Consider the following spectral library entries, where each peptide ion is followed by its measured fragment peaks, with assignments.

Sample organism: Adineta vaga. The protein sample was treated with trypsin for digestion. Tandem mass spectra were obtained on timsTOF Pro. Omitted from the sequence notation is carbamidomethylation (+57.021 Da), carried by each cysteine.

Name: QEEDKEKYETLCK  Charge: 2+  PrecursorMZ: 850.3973
(241.083 2) <b2-NH3>
(307.142 8) <y2>
(369.142 2) <b3-H2O>
(420.229 4) <y3>
(484.171 3) <b4-H2O>
(502.180 4) <b4>
(521.273 7) <y4>
(612.259 2) <b5-H2O>
(613.266 2)
(630.266 2) <b5>
(650.322 3) <y5>
(657.824 3)
(688.821 2) <b11-NH3^2>
(721.850 6) <y11^2>
(741.307 2) <b6-H2O>
(742.295 3) <b6-NH3>
(760.326 5)
(777.347 3) <b12^2>
(777.842 6) <y12-NH3^2>
(779.397 2)
(786.348 2)
(786.854 7)
(804.892 2)
(813.382 8) <y6>
(832.390 2)
(832.880 8)
(841.393 44) <prec-H2O^2>
(841.886 100) <prec-NH3^2>
(843.450 3)
(843.907 2)
(852.928 3)
(870.393 4) <b7-NH3>
(887.411 4) <b7>
(941.476 6) <y7>
(1070.526 4) <y8>
(1162.496 2) <b9-NH3>
(1198.609 3) <y9>
(1313.633 2) <y10>
(1376.625 3) <b11-NH3>
(1394.633 2)
Match confidence: 0.99